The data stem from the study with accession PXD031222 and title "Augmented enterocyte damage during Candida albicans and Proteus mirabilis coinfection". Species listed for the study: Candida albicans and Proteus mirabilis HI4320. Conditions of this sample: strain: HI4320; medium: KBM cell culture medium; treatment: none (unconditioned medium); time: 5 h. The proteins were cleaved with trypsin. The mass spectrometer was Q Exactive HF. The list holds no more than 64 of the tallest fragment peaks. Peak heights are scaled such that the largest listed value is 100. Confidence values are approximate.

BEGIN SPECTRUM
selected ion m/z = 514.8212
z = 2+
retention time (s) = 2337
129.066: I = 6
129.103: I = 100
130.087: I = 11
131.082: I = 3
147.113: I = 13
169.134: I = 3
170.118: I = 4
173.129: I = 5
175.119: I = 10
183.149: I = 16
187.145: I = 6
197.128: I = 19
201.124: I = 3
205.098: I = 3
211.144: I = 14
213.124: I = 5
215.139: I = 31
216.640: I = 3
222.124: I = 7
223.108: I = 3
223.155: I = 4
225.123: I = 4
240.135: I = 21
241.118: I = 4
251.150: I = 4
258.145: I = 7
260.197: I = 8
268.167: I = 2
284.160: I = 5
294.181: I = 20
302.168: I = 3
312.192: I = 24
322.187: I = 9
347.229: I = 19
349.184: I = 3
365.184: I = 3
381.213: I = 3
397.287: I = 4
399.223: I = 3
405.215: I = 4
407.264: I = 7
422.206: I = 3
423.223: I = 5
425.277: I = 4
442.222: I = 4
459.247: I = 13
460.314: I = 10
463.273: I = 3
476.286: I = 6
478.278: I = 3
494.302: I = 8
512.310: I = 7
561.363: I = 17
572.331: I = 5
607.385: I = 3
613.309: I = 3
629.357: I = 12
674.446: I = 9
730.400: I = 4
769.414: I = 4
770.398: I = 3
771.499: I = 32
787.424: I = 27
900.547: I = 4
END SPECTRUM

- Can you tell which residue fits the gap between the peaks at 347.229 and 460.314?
  Spacing 113.085 -> leucine or isoleucine (L/I), residue mass 113.084.

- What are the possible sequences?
  KEPLTISLK - 99%

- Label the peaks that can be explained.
  129.103 y1-H2O
771.499 y7
312.192 PLT internal
240.135 b2-H2O
294.181 PLT-H2O internal
347.229 y3
561.363 y5
147.113 y1
130.087 y1-NH3
460.314 y4
674.446 y6
260.197 y2
258.145 b2
512.310 PLTIS internal
900.547 y8
241.118 b2-NH3
425.277 PLTI internal
Likely interfering peptide: EIGTGLHFR, charge 2, m/z 515.28; its peaks: y1 175.119, y2 322.187, y3 459.247, y4 572.331, y5 629.357, y6 730.400, y7 787.424